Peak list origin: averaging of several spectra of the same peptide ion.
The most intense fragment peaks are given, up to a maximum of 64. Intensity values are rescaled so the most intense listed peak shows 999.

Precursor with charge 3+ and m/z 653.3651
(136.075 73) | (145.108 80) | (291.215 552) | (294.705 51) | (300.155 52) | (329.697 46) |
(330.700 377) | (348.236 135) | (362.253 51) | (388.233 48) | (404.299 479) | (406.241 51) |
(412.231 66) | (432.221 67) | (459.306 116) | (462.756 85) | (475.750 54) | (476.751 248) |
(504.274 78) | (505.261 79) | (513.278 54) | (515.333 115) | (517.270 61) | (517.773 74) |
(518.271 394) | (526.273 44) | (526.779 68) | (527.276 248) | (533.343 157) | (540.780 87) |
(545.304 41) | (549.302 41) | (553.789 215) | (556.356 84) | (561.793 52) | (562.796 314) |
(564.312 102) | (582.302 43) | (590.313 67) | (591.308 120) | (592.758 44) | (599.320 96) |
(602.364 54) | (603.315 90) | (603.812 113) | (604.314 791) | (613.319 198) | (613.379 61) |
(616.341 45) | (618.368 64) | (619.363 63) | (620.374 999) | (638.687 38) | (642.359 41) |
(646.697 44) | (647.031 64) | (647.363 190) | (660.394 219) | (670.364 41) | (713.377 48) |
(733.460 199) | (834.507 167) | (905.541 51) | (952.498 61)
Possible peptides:
#1 (itraq4)-QK(itraq4)DYETATLSEIK(itraq4)	99%
PTMs: an iTRAQ 4-plex tag on the N-terminus, an iTRAQ 4-plex tag on K2 and an iTRAQ 4-plex tag on K13; Formula: C78[13C]9H144N19[15N]3O28; Monoisotopic mass: 1957.0733 Da; Share of listed intensity explained: 71%; Bonds covered: 10 of 12; Order not fixed by the main ion series: Q1-D3
Interpreted peaks: 136.075 (imm(Y)); 145.108 (intact tag); 291.215 (y1); 330.700 (b3(2+)); 388.233 (K(itraq4)D internal); 404.299 (y2); 412.231 (b4(2+)); 476.751 (b5(2+)); 515.333 (y3-H2O); 518.271 (b6-H2O(2+)); 527.276 (b6(2+)); 533.343 (y3); 553.789 (b7-H2O(2+)); 562.796 (b7(2+)); 602.364 (y4-H2O); 604.314 (b8-H2O(2+)); 613.319 (b8(2+)); 620.374 (y4); 647.363 (p-H2O(3+)); 660.394 (b3); 713.377 (b10(2+)); 733.460 (y5); 834.507 (y6); 905.541 (y7); 952.498 (b5)

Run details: Taxon: Plasmodium falciparum. Method used for fragmentation: HCD.